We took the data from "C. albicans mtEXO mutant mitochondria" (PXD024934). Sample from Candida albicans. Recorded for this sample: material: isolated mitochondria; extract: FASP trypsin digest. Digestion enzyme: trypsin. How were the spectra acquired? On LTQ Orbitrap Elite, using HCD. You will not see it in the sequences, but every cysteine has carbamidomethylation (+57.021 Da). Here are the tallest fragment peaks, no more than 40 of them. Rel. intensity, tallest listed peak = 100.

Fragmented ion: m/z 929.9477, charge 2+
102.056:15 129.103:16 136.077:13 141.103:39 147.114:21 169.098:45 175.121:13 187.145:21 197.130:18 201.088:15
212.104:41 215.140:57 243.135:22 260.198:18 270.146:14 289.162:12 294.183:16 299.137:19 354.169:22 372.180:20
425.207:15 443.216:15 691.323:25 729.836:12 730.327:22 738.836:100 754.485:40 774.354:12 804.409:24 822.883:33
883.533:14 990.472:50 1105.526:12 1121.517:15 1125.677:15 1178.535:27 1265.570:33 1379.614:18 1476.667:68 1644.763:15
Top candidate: ITPAPNSGMGEICEINR, probability 99%
Modifications: only the fixed ones | Theoretical neutral mass: 1857.8713 Da | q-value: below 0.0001 | From protein: Ion-transporting P-type ATPase (SPF1, Q59Q34) | Species: Candida albicans | Precursor neutral mass: 1857.881 Da | Order taken from the database: I1-T2, G10-E11, C13-I15
Fragment assignments:
  102.056 imm E
  141.103 internal-PA-CO
  169.098 internal-PA
  175.121 y1
  187.145 a2
  197.130 b2-H2O
  212.104 internal-PN
  215.140 b2
  243.135 internal-EI
  270.146 internal-TPA
  289.162 y2
  294.183 b3-H2O
  299.137 internal-PNS
  691.323 y5
  729.836 y13-H2O++
  730.327 y13-NH3++
  738.836 y13++
  774.354 y14++
  804.409 y6
  822.883 y15++
  990.472 y8
  1121.517 y9
  1178.535 y10
  1265.570 y11
  1379.614 y12
  1476.667 y13
  1644.763 y15